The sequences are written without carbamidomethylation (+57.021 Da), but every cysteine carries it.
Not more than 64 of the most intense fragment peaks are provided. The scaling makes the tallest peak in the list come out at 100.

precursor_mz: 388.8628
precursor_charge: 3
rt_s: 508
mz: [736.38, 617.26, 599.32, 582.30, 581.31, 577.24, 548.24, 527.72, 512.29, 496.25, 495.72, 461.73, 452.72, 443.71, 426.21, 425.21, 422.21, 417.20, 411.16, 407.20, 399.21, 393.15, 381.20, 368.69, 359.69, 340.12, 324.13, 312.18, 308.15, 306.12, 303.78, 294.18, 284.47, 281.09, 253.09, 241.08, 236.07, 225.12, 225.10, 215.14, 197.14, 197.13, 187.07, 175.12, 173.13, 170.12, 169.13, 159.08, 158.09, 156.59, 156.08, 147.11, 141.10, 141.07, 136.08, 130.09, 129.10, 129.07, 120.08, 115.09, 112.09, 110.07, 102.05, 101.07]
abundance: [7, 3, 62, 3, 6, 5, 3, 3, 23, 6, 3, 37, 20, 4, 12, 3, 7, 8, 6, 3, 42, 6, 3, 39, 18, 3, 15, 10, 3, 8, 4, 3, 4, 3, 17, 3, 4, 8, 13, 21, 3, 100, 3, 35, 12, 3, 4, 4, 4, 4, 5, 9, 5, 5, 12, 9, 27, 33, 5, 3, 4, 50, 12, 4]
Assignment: EIADHSISHR
Confidence: very strong, 99%
Theoretical neutral mass: 1163.5683 Da; Matched intensity: 62%; Backbone bonds with an ion: 8 of 9; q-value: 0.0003; From protein: Uncharacterized protein LOC116302668 (LOC116302668, A0A6P8IM20); Stretches of unproven order: E1-I2
Fragment ions:
102.05: a1
110.07: immonium H
112.09: immonium R-NH3
156.59: y2²⁺
158.09: y1-NH3
159.08: int AD-CO
175.12: y1
187.07: int AD
215.14: a2
225.10: int HS
225.12: b2-H2O
253.09: int DH
284.47: y7³⁺
308.15: y8³⁺
312.18: y2
324.13: int ADH
340.12: int DHS
359.69: y6-H2O²⁺
368.69: y6²⁺
381.20: y3-H2O
399.21: y3
411.16: int ADHS
417.20: y7-H2O²⁺
425.21: int HSIS
426.21: y7²⁺
452.72: y8-H2O²⁺
461.73: y8²⁺
512.29: y4
548.24: b5-H2O
581.31: y5-H2O
582.30: y5-NH3
599.32: y5
736.38: y6

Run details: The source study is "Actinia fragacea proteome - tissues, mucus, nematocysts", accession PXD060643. The material is from Actinia fragacea. The sample: extract: SDT buffer protein extract, trypsin digest. The protease used was trypsin. These are HCD spectra acquired on Q Exactive HF.